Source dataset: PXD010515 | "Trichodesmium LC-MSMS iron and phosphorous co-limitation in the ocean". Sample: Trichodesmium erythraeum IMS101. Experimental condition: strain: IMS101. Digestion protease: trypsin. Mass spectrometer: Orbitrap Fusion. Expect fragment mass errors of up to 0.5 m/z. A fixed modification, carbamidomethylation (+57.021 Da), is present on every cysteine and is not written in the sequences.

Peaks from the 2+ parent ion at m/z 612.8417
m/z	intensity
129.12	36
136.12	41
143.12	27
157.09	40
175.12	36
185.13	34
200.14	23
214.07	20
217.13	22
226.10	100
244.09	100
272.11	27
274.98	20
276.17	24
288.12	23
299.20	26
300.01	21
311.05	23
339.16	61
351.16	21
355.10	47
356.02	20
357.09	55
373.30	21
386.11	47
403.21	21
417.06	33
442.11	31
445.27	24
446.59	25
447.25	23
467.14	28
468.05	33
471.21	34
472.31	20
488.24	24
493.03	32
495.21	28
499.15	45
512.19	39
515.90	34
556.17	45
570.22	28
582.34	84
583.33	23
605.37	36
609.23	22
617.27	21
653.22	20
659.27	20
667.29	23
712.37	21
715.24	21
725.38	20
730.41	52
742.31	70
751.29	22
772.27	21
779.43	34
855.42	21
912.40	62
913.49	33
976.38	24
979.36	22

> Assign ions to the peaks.
y1-18 129.12, a2 157.09, b2 185.13, y2-18 226.10, y2 244.09, y3-18 339.16, y3 357.09, y4-18 467.14, y10(2+) 556.17, y5 582.34, y5 M+1 583.33, y6 742.31, y7 855.42, y8 912.40, y8 M+1 913.49

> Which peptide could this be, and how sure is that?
{"LAQGICPQIPK": 0.99}

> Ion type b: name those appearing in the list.
b2.

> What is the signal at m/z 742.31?
The ion observed at m/z 742.31 is y6. It represents the last 6 residues (CPQIPK), charge 1+.

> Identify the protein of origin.
SMP-30/Gluconolaconase/LRE-like region (Tery_1771, Q114P3), residues 337 to 347.

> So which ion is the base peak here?
Assignment for m/z 244.09: y2, i.e. the last 2 residues (PK), charge 1+.